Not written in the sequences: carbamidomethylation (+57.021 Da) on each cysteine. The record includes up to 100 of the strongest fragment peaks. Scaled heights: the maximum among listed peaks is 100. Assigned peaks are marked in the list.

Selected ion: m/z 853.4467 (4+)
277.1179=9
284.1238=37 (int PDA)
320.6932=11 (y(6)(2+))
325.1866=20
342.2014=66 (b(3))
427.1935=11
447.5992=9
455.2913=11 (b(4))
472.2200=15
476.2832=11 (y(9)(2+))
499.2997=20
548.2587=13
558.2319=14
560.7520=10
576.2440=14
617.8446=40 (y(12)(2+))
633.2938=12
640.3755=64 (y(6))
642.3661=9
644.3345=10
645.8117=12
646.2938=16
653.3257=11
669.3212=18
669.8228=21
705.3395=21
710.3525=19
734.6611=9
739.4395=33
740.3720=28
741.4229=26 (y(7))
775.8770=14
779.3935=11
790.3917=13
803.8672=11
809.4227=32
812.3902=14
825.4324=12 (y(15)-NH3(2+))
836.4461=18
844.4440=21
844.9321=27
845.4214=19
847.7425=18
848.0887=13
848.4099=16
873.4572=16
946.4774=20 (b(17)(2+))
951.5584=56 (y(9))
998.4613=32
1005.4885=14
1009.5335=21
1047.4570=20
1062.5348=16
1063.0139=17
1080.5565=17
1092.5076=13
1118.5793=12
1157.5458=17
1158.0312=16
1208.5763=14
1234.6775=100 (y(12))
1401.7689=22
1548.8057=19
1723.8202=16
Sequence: LVEIPTPDETHDNIVAFWVPDAPLTPGTPLR
Confidence: tentative

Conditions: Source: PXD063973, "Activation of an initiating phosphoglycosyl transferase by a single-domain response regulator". Biological source: Myxococcus xanthus DK 1622. Sample conditions: strain: DK1622 background; material: cells. Digestion was done with trypsin. Fragment spectra were generated by HCD and measured on Orbitrap Exploris 480.